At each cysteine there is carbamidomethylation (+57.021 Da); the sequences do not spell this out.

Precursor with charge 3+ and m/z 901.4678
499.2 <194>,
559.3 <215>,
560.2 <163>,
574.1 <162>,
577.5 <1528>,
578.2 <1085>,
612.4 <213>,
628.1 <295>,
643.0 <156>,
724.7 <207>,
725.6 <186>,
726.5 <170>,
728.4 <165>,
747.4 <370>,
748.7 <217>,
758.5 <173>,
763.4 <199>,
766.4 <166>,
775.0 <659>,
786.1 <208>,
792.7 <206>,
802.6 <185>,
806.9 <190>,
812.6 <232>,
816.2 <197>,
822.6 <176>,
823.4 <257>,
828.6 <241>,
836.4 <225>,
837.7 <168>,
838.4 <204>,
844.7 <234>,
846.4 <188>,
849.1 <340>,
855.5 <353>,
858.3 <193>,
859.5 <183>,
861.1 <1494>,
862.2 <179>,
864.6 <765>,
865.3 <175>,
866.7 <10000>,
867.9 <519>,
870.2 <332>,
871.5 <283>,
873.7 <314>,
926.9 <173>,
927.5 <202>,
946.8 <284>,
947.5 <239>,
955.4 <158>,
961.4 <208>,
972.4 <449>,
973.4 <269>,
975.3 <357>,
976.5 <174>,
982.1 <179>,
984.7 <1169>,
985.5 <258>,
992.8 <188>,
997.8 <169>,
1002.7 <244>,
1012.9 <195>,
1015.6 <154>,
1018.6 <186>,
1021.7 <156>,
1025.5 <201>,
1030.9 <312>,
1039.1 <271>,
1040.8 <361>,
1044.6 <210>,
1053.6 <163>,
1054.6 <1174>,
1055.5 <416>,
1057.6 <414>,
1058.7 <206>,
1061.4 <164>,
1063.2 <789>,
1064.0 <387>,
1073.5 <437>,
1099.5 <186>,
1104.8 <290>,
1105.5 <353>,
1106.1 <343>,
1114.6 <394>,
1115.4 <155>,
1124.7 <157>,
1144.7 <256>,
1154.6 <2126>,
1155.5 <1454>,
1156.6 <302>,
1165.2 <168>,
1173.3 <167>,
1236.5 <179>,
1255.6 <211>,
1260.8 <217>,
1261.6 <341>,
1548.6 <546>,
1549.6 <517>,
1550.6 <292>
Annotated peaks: 747.4 [y(6)]; 1057.6 [y(9) +PNV]; 1154.6 [y(10) +P]; 578.2 [y(10)(2+)]; 1255.6 [y(11) +T]; 864.6 [y(15)(2+)]; 577.5 [b(5)]; 1261.6 [b(12)]; 1548.6 [b(14) +WT]; 775.0 [b(14)(2+)]; 1054.6 [y(19)-H2O(2+)]; 1058.7 [y(9) M+1]; 1155.5 [y(10) M+1]; 1549.6 [b(14) M+1]
Proposed peptides:
#1 FTQVTPTSLSAQWTPPNVQLTGYR(+10) | high
Elemental formula: C116[13C]6H186N28[15N]4O37
Explained intensity: 26%
Bonds covered: 7 of 23
Protein: Fibronectin (FN1, P02751)
Organism: Homo sapiens
Observed mass: 2701.382 Da
Residues the ladder does not order: F1-T5, P6-L9, S10-Q12, P16-V18, Q19-R24

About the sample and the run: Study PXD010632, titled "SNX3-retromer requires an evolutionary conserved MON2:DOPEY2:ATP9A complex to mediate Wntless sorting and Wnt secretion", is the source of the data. The biological material was derived from Homo sapiens. The study identifies interaction partners of the retromer-associated sorting nexin SNX3 in human cells to understand how SNX3-retromer sorts the Wnt chaperone Wntless. GFP, GFP-SNX3 and GFP-SNX12 expressing RPE-1 cells were SILAC-labelled, immunoisolated with GFP traps, pooled and analysed together in one multiplexed LC-MS/MS dataset. Cleavage enzyme: trypsin. Precursors were fragmented using CID; instrument: LTQ Orbitrap Velos. MS2 resolution: low (0.5 m/z tolerance).